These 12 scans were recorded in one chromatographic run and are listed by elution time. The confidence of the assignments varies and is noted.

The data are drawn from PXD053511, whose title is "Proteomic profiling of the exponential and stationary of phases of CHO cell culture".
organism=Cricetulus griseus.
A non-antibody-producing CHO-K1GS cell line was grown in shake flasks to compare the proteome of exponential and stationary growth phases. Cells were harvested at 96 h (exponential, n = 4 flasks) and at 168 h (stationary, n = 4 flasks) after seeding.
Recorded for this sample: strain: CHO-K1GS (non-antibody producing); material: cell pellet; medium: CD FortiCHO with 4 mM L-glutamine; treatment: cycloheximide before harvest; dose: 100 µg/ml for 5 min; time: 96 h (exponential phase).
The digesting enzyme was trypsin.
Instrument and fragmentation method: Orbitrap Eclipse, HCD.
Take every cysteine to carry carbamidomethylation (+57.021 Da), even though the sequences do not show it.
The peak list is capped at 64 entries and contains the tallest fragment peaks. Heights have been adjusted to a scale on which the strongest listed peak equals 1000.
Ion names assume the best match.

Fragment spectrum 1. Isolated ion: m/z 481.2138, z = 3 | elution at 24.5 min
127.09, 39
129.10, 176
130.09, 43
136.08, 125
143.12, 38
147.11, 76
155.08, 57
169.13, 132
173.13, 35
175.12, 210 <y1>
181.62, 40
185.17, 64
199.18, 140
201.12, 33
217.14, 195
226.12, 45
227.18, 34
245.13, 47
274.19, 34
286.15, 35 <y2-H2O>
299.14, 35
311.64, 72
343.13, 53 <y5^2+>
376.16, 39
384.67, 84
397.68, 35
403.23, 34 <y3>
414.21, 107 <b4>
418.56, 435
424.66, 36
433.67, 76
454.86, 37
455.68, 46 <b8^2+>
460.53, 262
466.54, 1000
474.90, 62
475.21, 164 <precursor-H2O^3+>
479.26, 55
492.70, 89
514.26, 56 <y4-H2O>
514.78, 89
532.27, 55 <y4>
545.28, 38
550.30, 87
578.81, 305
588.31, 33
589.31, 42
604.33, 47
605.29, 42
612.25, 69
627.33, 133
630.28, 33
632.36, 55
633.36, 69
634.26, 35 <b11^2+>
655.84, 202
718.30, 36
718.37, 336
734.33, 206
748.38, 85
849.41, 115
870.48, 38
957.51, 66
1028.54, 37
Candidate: RAGELTEDEVER with a calcium ion in place of two protons (+37.947 Da); the site is not settled [weak, 40%]

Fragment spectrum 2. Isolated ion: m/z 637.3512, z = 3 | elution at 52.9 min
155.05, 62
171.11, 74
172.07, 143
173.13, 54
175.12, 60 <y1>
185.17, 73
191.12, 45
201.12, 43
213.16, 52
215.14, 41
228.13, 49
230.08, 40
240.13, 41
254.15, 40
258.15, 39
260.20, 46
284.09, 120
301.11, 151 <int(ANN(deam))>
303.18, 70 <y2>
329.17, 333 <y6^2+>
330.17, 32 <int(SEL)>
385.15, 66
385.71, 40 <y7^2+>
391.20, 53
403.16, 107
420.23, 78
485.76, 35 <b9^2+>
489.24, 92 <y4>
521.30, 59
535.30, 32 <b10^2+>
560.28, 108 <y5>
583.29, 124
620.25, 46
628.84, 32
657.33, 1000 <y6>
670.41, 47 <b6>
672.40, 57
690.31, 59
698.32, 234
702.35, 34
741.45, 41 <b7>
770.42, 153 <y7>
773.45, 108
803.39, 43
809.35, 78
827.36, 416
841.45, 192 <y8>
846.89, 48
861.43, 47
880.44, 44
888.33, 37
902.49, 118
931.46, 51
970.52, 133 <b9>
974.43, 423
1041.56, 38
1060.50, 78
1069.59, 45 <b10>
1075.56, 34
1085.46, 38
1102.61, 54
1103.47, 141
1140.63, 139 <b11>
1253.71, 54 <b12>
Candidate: LKSELVANN(deam)VALPAGEQR [weak, 55%] / LKSELVAN(deam)NVALPAGEQR [weak, 45%]
The site of the modification is ambiguous.

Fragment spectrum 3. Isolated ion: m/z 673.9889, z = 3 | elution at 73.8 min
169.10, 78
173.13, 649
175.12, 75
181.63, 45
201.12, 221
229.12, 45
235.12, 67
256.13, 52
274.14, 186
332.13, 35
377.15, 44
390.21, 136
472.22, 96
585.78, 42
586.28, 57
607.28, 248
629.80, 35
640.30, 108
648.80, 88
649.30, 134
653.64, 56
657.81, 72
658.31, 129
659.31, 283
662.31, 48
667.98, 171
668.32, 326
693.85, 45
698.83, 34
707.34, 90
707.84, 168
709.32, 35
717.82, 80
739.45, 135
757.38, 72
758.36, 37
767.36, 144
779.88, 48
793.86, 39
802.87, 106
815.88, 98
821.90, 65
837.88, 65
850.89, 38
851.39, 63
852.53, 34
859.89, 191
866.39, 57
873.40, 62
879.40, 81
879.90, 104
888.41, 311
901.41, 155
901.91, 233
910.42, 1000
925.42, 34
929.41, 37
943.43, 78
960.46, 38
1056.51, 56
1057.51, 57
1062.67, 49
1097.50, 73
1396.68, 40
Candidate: none found

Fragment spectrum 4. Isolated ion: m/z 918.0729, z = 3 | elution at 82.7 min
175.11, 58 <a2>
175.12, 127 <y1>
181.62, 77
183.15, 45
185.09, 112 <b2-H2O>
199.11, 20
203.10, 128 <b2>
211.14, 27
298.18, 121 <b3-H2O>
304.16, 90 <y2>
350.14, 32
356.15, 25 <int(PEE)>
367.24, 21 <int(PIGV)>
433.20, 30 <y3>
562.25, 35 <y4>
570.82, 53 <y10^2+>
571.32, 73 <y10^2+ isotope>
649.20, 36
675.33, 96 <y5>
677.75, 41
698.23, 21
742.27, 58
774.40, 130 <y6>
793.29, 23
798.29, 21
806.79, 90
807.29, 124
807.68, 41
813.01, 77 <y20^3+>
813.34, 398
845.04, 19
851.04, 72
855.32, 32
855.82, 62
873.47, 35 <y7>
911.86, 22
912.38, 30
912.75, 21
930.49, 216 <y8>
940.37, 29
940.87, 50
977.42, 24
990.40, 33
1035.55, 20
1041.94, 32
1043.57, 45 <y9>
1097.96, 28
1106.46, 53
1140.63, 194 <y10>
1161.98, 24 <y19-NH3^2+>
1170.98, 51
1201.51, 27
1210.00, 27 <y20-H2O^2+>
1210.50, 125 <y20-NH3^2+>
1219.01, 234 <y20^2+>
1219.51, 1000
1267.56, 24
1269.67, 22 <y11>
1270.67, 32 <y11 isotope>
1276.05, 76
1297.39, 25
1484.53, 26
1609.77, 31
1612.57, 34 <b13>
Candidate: TTIPEEEEEEEEEPIGVVIEEER plus a potassium ion in place of a proton (+37.956 Da), site not determined [strong, 90%]

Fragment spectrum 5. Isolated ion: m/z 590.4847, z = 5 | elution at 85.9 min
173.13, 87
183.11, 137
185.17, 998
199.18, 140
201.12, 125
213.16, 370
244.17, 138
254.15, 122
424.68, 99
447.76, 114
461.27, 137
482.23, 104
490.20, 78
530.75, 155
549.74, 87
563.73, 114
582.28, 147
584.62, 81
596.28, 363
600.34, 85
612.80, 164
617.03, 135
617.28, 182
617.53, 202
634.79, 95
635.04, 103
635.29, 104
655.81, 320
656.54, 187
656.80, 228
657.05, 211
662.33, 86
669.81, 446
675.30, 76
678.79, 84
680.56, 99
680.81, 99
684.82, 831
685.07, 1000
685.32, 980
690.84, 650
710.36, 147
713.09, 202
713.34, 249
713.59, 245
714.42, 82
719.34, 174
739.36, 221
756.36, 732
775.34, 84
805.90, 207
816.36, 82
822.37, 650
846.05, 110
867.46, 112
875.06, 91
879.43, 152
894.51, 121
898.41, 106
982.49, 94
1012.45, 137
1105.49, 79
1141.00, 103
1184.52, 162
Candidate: unassigned

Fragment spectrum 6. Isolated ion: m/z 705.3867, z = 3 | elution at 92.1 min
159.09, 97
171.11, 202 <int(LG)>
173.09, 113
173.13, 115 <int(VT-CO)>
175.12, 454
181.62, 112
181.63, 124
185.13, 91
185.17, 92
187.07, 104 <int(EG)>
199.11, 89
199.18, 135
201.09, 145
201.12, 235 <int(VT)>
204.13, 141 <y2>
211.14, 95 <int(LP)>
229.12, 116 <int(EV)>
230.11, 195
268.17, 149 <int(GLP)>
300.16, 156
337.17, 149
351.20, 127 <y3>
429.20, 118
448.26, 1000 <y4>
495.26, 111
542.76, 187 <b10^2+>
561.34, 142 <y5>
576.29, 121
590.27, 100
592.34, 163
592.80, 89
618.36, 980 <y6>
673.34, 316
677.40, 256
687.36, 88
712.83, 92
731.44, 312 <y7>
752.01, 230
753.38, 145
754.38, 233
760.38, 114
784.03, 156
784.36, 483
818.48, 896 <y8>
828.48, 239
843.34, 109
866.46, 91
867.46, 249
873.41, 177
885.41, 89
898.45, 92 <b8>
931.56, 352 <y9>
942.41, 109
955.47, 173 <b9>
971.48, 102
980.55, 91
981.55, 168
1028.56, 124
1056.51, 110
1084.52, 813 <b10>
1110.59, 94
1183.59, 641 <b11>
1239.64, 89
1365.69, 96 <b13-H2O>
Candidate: KLPS(fo)DVTEGEVISLGLPFGK [weak, 50%] / KLPSDVT(fo)EGEVISLGLPFGK [very weak, 30%]
The site of the modification is ambiguous.

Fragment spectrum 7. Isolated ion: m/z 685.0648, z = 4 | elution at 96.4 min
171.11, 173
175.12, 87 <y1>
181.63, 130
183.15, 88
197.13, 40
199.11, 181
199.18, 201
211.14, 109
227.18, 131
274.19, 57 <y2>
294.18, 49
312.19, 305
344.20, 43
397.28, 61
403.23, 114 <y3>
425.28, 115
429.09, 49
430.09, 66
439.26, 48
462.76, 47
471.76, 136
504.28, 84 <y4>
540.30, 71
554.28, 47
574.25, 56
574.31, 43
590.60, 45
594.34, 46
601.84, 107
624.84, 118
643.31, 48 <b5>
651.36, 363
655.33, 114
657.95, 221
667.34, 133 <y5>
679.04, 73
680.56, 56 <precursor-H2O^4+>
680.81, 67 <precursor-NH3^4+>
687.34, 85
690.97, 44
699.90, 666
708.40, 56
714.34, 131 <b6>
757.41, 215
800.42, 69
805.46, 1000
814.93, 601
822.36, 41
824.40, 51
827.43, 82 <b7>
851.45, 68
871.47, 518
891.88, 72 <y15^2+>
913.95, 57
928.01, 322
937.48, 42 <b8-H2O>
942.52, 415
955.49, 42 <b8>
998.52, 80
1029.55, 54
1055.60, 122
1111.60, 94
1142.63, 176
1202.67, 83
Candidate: ERDIEALQSSLQTMESDVYTEVR, carrying a calcium ion in place of two protons (+37.947 Da) at an undetermined site [weak, 40%]

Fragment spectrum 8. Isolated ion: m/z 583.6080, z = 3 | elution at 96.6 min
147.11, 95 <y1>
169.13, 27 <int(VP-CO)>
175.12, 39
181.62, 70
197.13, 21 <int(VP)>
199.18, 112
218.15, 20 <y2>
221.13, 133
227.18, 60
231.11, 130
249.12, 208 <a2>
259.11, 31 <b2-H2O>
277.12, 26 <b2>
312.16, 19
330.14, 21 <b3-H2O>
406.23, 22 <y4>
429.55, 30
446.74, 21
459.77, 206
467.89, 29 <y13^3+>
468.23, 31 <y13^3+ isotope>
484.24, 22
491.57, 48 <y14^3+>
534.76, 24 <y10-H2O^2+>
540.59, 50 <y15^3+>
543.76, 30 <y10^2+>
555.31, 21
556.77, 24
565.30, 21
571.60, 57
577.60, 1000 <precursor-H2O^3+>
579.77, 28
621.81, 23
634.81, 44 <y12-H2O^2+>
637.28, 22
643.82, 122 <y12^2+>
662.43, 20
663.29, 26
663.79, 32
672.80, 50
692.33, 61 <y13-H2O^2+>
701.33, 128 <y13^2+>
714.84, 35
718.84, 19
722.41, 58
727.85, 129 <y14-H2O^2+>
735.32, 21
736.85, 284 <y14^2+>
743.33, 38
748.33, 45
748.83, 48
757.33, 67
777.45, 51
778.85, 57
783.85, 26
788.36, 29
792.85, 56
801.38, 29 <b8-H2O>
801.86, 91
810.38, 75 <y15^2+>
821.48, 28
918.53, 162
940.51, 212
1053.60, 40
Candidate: EFADSLGVPFLETSAK + a calcium ion in place of two protons (+37.947 Da) (site open) [strong, 90%]

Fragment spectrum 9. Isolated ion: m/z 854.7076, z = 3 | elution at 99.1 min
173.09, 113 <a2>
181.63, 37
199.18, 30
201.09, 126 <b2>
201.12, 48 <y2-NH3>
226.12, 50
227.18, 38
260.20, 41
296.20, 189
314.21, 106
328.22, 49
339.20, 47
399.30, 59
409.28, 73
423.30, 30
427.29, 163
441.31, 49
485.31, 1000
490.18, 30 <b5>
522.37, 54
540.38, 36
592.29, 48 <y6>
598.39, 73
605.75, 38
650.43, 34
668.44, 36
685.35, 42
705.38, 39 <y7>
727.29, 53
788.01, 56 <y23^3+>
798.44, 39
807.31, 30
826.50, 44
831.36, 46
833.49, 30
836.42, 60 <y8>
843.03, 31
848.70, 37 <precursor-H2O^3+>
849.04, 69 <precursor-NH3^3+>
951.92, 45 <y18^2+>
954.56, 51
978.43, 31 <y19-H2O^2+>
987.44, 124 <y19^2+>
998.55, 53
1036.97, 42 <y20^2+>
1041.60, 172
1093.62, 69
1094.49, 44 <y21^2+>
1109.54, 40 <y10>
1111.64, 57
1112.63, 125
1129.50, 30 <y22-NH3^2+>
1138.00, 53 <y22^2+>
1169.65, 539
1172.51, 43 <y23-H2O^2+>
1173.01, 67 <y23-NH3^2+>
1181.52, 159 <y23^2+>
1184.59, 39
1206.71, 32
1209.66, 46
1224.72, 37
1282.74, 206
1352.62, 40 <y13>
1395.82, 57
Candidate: AESSDVANAVLDGADCIMLSGETAK with a calcium ion in place of two protons (+37.947 Da); the site is not settled [weak, 40%]

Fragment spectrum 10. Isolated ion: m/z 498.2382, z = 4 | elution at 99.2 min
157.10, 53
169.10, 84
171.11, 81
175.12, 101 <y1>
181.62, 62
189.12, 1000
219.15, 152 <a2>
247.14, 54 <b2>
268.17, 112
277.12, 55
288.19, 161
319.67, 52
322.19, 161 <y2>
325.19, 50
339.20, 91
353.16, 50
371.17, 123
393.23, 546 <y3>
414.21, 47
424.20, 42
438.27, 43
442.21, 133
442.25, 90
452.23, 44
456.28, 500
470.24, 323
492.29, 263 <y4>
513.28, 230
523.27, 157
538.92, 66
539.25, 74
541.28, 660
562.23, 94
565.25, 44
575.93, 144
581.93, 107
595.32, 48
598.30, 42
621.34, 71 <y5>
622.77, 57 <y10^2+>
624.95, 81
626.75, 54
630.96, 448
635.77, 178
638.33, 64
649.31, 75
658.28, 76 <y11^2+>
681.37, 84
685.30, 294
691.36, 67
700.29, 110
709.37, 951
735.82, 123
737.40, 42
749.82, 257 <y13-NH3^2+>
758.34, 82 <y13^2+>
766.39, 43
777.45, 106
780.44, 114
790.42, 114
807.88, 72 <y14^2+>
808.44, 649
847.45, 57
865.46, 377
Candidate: VFEVSLADLQNDEVAFR + a calcium ion in place of two protons (+37.947 Da) (site open) [strong, 90%]

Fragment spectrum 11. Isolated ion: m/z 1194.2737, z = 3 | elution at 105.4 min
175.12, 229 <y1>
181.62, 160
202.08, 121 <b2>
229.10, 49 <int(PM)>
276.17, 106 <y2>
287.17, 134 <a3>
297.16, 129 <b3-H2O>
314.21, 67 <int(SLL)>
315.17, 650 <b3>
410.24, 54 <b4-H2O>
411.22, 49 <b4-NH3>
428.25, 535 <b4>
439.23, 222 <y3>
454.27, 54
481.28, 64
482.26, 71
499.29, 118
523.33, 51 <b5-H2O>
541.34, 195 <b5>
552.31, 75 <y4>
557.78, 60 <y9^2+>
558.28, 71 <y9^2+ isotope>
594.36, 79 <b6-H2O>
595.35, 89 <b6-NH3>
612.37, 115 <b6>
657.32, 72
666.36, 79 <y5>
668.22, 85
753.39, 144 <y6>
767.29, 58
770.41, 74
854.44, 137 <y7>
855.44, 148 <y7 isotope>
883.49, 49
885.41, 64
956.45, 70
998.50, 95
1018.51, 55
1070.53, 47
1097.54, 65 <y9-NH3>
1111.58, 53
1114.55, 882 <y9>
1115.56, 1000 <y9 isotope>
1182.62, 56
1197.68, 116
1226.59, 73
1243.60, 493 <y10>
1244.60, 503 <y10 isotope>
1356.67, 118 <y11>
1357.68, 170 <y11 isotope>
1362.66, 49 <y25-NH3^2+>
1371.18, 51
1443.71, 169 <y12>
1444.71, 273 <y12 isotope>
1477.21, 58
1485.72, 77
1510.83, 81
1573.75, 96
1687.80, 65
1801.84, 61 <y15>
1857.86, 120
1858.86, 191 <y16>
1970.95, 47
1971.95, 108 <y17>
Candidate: NSLLIAPMPTASTAQILGNN(deam)ESIEPYTSNIYTR [weak, 50%] / NSLLIAPMPTASTAQILGNNESIEPYTSNIYTR picked at isotope +1 [very weak, 20%] / NSLLIAPMPTASTAQILGN(deam)NESIEPYTSNIYTR [very weak, 20%]

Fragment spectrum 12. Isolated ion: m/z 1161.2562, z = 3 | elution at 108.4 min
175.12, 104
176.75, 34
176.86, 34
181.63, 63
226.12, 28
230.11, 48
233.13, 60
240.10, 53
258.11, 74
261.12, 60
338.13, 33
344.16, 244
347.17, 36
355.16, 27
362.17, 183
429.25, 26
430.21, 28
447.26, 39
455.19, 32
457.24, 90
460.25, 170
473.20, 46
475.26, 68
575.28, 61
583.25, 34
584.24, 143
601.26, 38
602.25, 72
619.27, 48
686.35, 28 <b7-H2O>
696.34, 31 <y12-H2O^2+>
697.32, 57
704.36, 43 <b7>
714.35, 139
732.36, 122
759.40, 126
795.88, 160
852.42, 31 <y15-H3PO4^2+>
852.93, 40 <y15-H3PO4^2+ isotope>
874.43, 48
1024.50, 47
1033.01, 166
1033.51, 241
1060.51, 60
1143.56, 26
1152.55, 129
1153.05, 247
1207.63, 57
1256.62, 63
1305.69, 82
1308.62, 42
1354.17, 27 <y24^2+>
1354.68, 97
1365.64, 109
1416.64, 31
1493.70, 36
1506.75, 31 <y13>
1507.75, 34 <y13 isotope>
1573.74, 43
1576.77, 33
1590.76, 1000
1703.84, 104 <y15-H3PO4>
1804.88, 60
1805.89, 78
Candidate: VLDSFAAAPVPMPTAVLKS(ph)PEPVVTMSVEYQK [weak, 50%]